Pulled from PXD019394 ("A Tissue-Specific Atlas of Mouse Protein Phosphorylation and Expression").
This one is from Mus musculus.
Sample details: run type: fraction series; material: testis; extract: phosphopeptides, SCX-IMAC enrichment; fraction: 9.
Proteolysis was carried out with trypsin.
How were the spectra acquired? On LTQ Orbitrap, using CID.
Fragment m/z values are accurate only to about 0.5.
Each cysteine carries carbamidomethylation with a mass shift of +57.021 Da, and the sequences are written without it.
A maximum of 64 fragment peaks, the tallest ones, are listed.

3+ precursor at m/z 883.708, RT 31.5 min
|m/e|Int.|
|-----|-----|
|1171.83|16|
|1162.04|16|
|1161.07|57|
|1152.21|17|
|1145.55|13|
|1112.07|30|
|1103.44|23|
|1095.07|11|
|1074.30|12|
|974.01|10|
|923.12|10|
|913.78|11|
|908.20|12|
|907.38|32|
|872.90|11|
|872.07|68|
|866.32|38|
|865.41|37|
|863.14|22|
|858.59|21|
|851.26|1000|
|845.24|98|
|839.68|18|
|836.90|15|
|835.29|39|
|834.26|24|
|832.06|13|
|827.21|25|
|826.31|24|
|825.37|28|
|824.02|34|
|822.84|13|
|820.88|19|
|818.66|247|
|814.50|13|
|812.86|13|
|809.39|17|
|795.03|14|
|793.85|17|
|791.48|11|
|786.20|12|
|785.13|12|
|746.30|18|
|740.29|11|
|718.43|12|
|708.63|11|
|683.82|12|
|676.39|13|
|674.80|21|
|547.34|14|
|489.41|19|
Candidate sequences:
- TARPNS[+79.9663]EAPLSGS[+79.9663]EDADDSNKLSK | 40%
- TARPNS[+79.9663]EAPLS[+79.9663]GSEDADDSNKLSK | 30%
- T[+79.9663]ARPNSEAPLSGS[+79.9663]EDADDSNKLSK | 10%
- T[+79.9663]ARPNSEAPLS[+79.9663]GSEDADDSNKLSK | 5%
- none of these | 15%
The site of the modification is ambiguous.
Peak labels (best match):
mz,ion
851.26,prec-H3PO4+++
872.07,y16++
1161.07,y21++
1112.07,y21-H3PO4++
858.59,y17-H3PO4++